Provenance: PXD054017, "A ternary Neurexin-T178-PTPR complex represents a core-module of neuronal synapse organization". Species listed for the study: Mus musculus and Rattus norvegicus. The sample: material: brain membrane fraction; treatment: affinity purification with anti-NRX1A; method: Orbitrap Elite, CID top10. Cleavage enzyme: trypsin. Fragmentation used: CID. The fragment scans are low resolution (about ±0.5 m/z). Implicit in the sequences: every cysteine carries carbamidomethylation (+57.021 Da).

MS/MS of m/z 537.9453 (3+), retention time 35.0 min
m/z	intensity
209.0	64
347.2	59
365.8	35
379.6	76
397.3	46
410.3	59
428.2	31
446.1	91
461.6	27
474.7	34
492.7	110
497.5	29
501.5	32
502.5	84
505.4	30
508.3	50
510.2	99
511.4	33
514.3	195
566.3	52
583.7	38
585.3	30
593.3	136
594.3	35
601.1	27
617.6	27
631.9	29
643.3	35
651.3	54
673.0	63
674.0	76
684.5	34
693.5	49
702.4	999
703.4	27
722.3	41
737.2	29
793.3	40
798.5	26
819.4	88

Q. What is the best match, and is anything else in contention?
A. {"AHGLREEPEFVTAR": "very strong"}

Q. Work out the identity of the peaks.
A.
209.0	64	b2
347.2	59	y3
365.8	35	?
379.6	76	?
397.3	46	b7++
410.3	59	y7++
428.2	31	y4-H2O
446.1	91	y4 or b8++
461.6	27	?
474.7	34	y8++
492.7	110	?
497.5	29	?
501.5	32	?
502.5	84	?
505.4	30	?
508.3	50	?
510.2	99	b9++
511.4	33	?
514.3	195	y13+++
566.3	52	?
583.7	38	?
585.3	30	?
593.3	136	y5
594.3	35	y5 13C
601.1	27	?
617.6	27	?
631.9	29	?
643.3	35	?
651.3	54	?
673.0	63	?
674.0	76	y11++
684.5	34	?
693.5	49	?
702.4	999	y12++
703.4	27	?
722.3	41	y6
737.2	29	?
793.3	40	b7
798.5	26	?
819.4	88	y7

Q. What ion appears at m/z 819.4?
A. At m/z 819.4 the ion is y7, which denotes the last 7 residues (PEFVTAR), charge 1+.

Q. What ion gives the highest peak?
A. m/z 702.4 is identified as y12++, representing the last 12 residues (GLREEPEFVTAR), charge 2+.

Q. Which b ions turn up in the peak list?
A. b2, b7 and b9.